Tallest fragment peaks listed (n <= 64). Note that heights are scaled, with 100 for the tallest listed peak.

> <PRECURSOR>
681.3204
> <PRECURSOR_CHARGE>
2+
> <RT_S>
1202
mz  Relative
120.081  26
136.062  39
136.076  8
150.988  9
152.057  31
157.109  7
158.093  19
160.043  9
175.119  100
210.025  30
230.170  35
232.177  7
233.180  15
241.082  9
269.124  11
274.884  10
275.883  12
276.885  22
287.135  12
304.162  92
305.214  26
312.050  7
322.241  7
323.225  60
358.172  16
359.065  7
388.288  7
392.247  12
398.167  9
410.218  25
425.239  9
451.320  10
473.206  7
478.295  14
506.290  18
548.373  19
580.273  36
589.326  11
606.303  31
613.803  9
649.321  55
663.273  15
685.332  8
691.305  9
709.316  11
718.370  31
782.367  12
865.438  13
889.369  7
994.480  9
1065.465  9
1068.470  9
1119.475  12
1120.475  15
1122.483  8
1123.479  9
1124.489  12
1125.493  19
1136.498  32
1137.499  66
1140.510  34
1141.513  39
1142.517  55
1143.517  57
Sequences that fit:
#1 [+304.2071]-SNM[+15.9949]EFEER (firm, 99%)
Formula: C50[13C]7H89N13[15N]2O21S
Calculated mass: 1360.6254 Da
Intensity explained: 37%
Bond coverage: 6 of 7
Species: Mus musculus
Neutral mass: 1360.626 Da
Order taken from the database: F5-E6
Peaks accounted for:
120.081  immonium F
157.109  y(1)-H2O
158.093  y(1)-NH3
175.119  y(1)
287.135  y(2)-NH3
304.162  y(2)
305.214  intact tag
392.247  b(1)
478.295  a(2)
506.290  b(2)
580.273  y(4)
589.326  b(3)-CH4SO
649.321  parent-CH4SO++
691.305  y(5)-H2O
709.316  y(5)
718.370  b(4)-CH4SO
782.367  b(4)
865.438  b(5)-CH4SO
994.480  b(6)-CH4SO

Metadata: The sample is from Mus musculus. Digestion of the proteins employed trypsin. Precursors were fragmented using HCD; instrument: Q Exactive HF.